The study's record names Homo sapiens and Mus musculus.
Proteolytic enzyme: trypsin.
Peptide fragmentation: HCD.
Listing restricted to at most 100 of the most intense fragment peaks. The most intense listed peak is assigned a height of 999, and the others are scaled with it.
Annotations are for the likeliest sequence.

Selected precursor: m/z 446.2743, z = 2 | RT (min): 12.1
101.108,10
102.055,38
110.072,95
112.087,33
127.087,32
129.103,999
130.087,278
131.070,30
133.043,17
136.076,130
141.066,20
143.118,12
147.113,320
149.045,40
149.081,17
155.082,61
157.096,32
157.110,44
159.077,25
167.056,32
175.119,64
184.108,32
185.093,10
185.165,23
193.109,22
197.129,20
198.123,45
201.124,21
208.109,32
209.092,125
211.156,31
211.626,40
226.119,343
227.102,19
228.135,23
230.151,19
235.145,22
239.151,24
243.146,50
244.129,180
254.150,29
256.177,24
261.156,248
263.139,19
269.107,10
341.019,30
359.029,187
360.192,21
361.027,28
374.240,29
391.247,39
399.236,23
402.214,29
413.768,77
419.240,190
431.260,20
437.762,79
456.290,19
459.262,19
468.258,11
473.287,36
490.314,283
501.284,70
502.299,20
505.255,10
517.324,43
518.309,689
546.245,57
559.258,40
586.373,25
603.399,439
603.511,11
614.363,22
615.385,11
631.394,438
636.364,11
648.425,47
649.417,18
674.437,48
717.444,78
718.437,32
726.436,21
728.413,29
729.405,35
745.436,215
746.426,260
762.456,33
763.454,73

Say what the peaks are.
147.11: y1+; 261.16: y2+; 374.24: y3+; 256.18: b2+; 419.24: b3+; 518.31: b4+; 631.39: b5+; 745.44: b6+; 129.10: y1-H2O+; 130.09: y1-NH3+; 243.15: y2-H2O+; 244.13: y2-NH3+; 239.15: b2-NH3+; 402.21: b3-NH3+; 501.28: b4-NH3+; 614.36: b5-NH3+; 728.41: b6-NH3+; 391.25: a3+; 490.31: a4+; 603.40: a5+; 717.44: a6+; 437.76: prec-NH3++; 228.14: IN internal; 235.15: VY-CO internal; 263.14: VY internal; 101.11: immonium K; 112.09: immonium R-NH3; 136.08: immonium Y

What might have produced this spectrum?
RVYVINK
How sure: 99%

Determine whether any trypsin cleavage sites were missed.
1 missed, following R1.

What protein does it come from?
Microfibrillar-associated protein 2 (MFAP2, P55001, Homo sapiens), residues 128 to 134.